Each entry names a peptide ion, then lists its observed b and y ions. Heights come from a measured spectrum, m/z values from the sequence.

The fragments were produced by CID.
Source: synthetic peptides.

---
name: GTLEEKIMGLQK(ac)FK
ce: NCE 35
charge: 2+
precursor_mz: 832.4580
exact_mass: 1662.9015
masses: [272.16,294.18,401.20,464.29,530.25,567.84,592.35,600.82,632.36,658.34,685.87,696.88,705.43,753.42,759.41,762.45,771.42,803.95,893.49,902.47,959.49,1006.58,1072.57,1134.67,1200.63,1263.71,1370.73,1392.76,1517.80]
heights: [1.00,6.00,5.00,16.00,11.00,7.00,21.00,3.00,17.00,10.00,5.00,5.00,14.00,34.01,4.00,89.01,56.01,2.00,100.00,41.99,7.00,75.00,20.00,31.01,12.00,15.00,10.00,4.00,8.00]
ion: ["b3","y2","b4","y3","b5","y9 2+","y4","b11 2+","y10 2+","b6","b12 2+","y11 2+","y5","y12 2+","b13 2+","y6","b7","y13 2+","y7","b8","b9","y8","b10","y9","b11","y10","b12","y11","b13"]

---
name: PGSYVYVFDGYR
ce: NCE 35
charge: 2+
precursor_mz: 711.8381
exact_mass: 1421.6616
masses: [242.11,338.18,378.69,395.20,405.18,504.25,510.23,591.28,634.80,657.30,663.31,667.31,756.37,766.38,913.45,919.43,1018.50,1028.47,1181.56,1248.56,1268.59,1325.62]
heights: [4.00,3.00,1.00,17.00,11.00,20.00,11.00,3.00,5.00,37.01,4.00,21.00,36.01,14.00,8.00,100.00,31.01,21.00,9.00,1.00,6.00,5.00]
ion: ["b3","y2","y6 2+","y3","b4","b5","y4","y9 2+","y10 2+","y5","y11 2+","b6","y6","b7","b8","y7","y8","b9","y9","b11","y10","y11"]

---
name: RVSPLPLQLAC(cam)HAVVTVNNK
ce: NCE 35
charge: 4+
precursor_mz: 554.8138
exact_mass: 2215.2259
masses: [220.63,256.18,261.16,277.18,288.16,325.70,337.70,343.21,375.20,381.20,382.24,387.23,404.88,422.75,440.26,442.57,446.27,458.26,474.27,481.93,485.26,491.28,502.82,514.96,522.95,538.33,547.98,571.29,575.31,581.66,593.00,606.81,614.69,618.35,625.35,650.40,652.70,654.36,663.35,674.38,686.88,690.71,722.40,727.38,763.48,771.93,773.45,783.92,821.47,832.45,844.49,871.99,888.99,891.54,921.52,981.04,981.55]
heights: [2.00,2.00,7.00,6.00,5.00,40.99,17.00,8.00,16.00,6.00,21.00,4.00,1.00,4.00,12.00,16.00,35.01,11.00,31.01,18.99,17.00,10.00,56.98,100.00,10.00,29.00,6.00,20.00,47.00,37.99,3.00,35.01,7.00,5.00,4.00,3.00,5.00,9.00,71.00,52.98,7.00,5.00,45.00,66.02,9.00,85.01,4.00,11.00,12.00,33.01,3.00,2.00,1.00,7.00,2.00,3.00,2.00]
ion: ["b4 2+","b2","y2","b5 2+","y5 2+","b6 2+","y6 2+","b3","y3","y10 3+","b7 2+","y7 2+","y11 3+","y8 2+","b4","y12 3+","b8 2+","b12 3+","y4","b13 3+","y13 3+","y9 2+","b9 2+","b14 3+","y14 3+","b10 2+","b15 3+","y10 2+","y5","b16 3+","y16 3+","y11 2+","b17 3+","b11 2+","y17 3+","b6","b18 3+","y18 3+","y12 2+","y6","b12 2+","b19 3+","b13 2+","y13 2+","b7","b14 2+","y7","y14 2+","b15 2+","y15 2+","y8","b16 2+","y16 2+","b8","b17 2+","y18 2+","y9"]

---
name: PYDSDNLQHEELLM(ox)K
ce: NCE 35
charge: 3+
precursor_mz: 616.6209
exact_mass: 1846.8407
masses: [261.12,294.15,376.15,407.23,458.23,463.18,520.32,522.26,535.73,578.21,600.25,635.83,649.36,664.77,692.25,693.34,721.32,736.86,777.86,778.40,794.37,805.34,851.37,875.90,915.46,933.39,1043.52]
heights: [6.00,2.00,5.00,2.00,7.00,1.00,3.00,2.00,4.00,8.00,5.00,13.00,13.00,6.00,4.00,3.00,7.00,20.00,2.00,8.00,100.00,2.00,5.00,48.00,8.00,2.00,2.00]
ion: ["b2","y2","b3","y3","y7 2+","b4","y4","y8 2+","b9 2+","b5","b10 2+","y10 2+","y5","b11 2+","b6","y11 2+","b12 2+","y12 2+","b13 2+","y6","y13 2+","b7","b14 2+","y14 2+","y7","b8","y8"]

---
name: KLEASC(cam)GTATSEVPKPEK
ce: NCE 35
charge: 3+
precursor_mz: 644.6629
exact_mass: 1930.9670
masses: [242.19,276.16,299.68,349.22,371.23,373.21,413.74,424.20,442.27,457.25,459.72,501.30,507.78,510.24,529.30,543.30,553.76,593.82,598.36,618.28,622.33,667.82,689.33,697.42,702.35,716.34,746.35,780.39,781.38,826.47,828.92,845.90,847.40,893.44,902.44,913.50,918.43,1014.55,1019.48,1085.58,1106.51,1235.56,1334.63]
heights: [2.00,1.00,7.00,6.00,5.00,26.00,3.00,4.00,8.00,8.00,5.00,14.00,12.00,10.00,6.00,10.00,3.00,3.00,100.00,13.00,13.00,5.00,5.00,26.00,9.00,2.00,17.00,2.00,23.00,20.00,6.00,56.01,22.00,30.00,85.99,24.00,22.00,13.00,9.00,5.00,2.00,10.00,12.00]
ion: ["b2","y2","y5 2+","y6 2+","b3","y3","y7 2+","b8 2+","b4","y8 2+","b9 2+","y4","y9 2+","b10 2+","b5","y10 2+","b11 2+","y11 2+","y5","b12 2+","y12 2+","b13 2+","b6","y6","y13 2+","b14 2+","b7","b15 2+","y15 2+","y7","b16 2+","y16 2+","b8","b17 2+","y17 2+","y8","b9","y9","b10","y10","b11","b12","b13"]

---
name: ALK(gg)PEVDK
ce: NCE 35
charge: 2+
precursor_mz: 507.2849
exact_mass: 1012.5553
masses: [185.13,262.14,361.21,415.22,427.27,471.77,490.25,587.30,653.36,752.43,829.44,867.46]
heights: [3.00,3.00,4.00,64.01,81.01,9.00,3.00,100.00,1.00,3.00,18.99,3.00]
ion: ["b2","y2","y3","y6 2+","b3","y7 2+","y4","y5","b5","b6","y6","b7"]

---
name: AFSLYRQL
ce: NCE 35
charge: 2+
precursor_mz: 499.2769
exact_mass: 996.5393
masses: [219.11,260.16,306.14,346.71,390.22,416.26,419.23,433.73,463.76,579.32,582.29,692.41,738.39,779.44,866.45]
heights: [31.01,6.00,18.01,2.00,15.00,26.00,15.00,21.00,8.00,68.99,8.00,22.00,15.00,100.00,12.00]
ion: ["b2","y2","b3","y5 2+","y6 2+","y3","b4","b7 2+","y7 2+","y4","b5","y5","b6","y6","b7"]

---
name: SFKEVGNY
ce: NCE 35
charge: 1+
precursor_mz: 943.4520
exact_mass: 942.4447
masses: [353.15,363.20,452.21,492.25,581.26,591.31,648.34,709.35,762.38,856.42]
heights: [2.00,9.00,3.00,64.99,11.00,100.00,34.01,66.99,46.00,2.00]
ion: ["y3","b3","y4","b4","y5","b5","b6","y6","b7","y7"]

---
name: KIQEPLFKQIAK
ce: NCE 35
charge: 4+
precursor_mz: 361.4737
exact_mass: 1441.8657
masses: [147.11,185.63,218.15,230.15,242.19,245.49,250.15,294.20,298.67,315.54,331.23,355.22,367.73,370.24,371.55,401.24,424.27,428.75,432.93,438.93,459.29,472.80,492.80,499.29,537.32,556.83,587.39,596.34]
heights: [4.65,6.98,6.98,2.33,11.63,2.33,26.73,5.81,11.63,83.74,6.98,11.63,100.00,16.28,6.98,3.49,30.22,3.49,3.49,2.33,6.98,96.53,8.14,29.08,2.33,4.65,1.16,13.95]
ion: ["y1","b3 2+","y2","y4 2+","b2","y6 3+","b4 2+","y5 2+","b5 2+","y8 3+","y3","b6 2+","y6 2+","b3","b9 3+","y10 3+","y7 2+","b7 2+","b11 3+","y11 3+","y4","y8 2+","b8 2+","b4","y9 2+","b9 2+","y5","b5"]

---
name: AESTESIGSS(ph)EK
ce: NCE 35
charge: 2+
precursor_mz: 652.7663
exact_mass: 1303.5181
masses: [201.09,276.16,288.12,389.17,443.15,458.69,509.21,518.21,530.19,552.73,587.21,605.24,617.25,700.29,718.33,775.35,787.32,862.38,916.37,1017.41,1104.45,1158.42]
heights: [13.00,2.00,6.00,4.00,21.00,2.00,2.00,21.00,14.00,31.01,100.00,10.00,11.00,39.99,14.00,10.00,64.99,7.00,18.99,18.01,58.98,3.00]
ion: ["b2","y2","b3","b4","y3","y8 2+","y9 2+","b5","y4","y10 2+","y5","b6","y11 2+","y6","b7","b8","y7","b9","y8","y9","y10","b11"]

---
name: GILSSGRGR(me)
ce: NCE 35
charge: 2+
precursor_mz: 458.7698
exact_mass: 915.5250
masses: [171.11,189.13,230.14,246.16,273.66,284.20,317.17,336.20,364.71,371.23,373.72,402.26,430.26,515.28,546.31,633.34,671.38,728.40,746.43]
heights: [21.00,30.00,8.00,16.00,14.00,18.01,32.01,99.02,6.00,20.00,100.00,17.00,48.00,9.00,28.00,68.99,16.00,24.00,43.99]
ion: ["b2","y1","y4 2+","y2","y5 2+","b3","y6 2+","b7 2+","b8 2+","b4","y7 2+","y3","y8 2+","b6","y5","y6","b7","b8","y7"]

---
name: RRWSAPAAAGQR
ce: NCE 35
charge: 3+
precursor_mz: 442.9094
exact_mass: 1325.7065
masses: [152.09,157.11,175.12,250.15,251.64,293.66,303.18,313.21,329.18,335.69,360.20,371.20,377.71,413.23,414.72,431.24,448.75,484.26,499.29,502.27,507.76,512.78,573.31,576.80,585.81,586.32,657.36,670.36,741.40,825.45,828.43,896.48,1014.51,1024.54]
heights: [2.00,8.00,33.01,5.00,3.00,35.01,4.00,9.00,48.00,70.02,50.00,3.00,17.00,52.00,5.00,100.00,33.01,85.01,16.00,99.02,12.00,46.00,66.02,72.02,36.01,32.01,9.00,87.99,12.00,2.00,6.00,1.00,6.00,1.00]
ion: ["y2 2+","b2 2+","y1","b3 2+","y5 2+","b4 2+","y2","b2","b5 2+","y7 2+","y3","y8 2+","b6 2+","b7 2+","y9 2+","y4","b8 2+","b9 2+","b3","y5","y10 2+","b10 2+","y6","b11 2+","y11 2+","b4","b5","y7","y8","b7","y9","b8","y10","b10"]